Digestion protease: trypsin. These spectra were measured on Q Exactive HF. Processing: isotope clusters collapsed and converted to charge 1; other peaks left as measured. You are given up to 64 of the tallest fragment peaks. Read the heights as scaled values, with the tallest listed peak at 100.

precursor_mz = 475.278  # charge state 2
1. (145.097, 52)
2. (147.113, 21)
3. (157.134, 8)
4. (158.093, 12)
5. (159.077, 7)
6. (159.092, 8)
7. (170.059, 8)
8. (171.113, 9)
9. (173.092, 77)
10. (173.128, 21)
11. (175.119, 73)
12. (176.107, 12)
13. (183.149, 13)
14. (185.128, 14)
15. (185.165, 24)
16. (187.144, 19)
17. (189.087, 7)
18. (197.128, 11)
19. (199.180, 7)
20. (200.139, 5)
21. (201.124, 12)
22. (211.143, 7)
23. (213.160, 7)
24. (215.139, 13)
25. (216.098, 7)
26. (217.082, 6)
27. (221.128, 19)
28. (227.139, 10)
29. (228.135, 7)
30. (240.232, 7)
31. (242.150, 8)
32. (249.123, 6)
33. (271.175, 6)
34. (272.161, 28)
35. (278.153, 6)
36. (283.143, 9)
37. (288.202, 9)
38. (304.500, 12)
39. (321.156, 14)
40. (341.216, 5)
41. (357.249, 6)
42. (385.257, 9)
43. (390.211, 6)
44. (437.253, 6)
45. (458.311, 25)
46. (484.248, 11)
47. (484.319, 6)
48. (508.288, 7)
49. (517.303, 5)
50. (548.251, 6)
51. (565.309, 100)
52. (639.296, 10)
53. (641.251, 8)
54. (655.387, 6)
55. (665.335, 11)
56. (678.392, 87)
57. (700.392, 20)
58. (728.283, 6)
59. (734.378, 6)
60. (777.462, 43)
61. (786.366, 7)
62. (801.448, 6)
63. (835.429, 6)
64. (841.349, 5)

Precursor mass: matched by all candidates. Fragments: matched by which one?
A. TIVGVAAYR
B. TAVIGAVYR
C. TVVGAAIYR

Choice B, TAVIGAVYR.

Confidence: 99%
Assigned peaks: 175.119 = y1 | 437.253 = y3 | 508.288 = y4 | 565.309 = y5 | 678.392 = y6 | 777.462 = y7 | 173.092 = b2 | 272.161 = b3 | 158.093 = y1-NH3 | 321.156 = y2-NH3 | 145.097 = a2 | 171.113 = internal AV | 185.165 = internal VI-CO | 213.160 = internal VI | 228.135 = internal GAV | 242.150 = internal IGA | 341.216 = internal AVIG